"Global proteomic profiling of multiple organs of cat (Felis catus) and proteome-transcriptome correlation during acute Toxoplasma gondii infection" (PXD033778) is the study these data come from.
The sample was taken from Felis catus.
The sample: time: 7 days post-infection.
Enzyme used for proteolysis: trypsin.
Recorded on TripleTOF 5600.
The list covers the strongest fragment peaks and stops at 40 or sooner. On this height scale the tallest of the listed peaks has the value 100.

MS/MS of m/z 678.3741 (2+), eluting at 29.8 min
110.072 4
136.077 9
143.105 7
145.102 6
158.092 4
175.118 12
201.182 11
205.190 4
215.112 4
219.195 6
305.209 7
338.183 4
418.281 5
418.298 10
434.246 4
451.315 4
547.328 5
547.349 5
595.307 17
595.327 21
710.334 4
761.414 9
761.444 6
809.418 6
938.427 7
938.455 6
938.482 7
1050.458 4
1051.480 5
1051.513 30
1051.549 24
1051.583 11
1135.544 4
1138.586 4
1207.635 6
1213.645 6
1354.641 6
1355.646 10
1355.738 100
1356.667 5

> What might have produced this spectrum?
{"(itraq8)-LEVDYSIGR": "confident"}

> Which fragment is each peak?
[(136.08, "Y immonium"), (158.09, "y1-NH3"), (175.12, "y1"), (215.11, "y2-NH3"), (418.30, "b1"), (547.35, "b2"), (595.33, "y5"), (710.33, "y6"), (761.44, "b4"), (809.42, "y7"), (938.46, "y8")]

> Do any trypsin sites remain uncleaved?
Count: 0.

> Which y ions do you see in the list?
y1, y5, y6, y7 and y8.

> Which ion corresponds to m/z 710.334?
m/z 710.334 is assigned as y6, that is, the last 6 residues (DYSIGR), charge 1+.

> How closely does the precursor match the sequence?
The theoretical value, m/z 678.3772, yields a relative error of -4.6 ppm.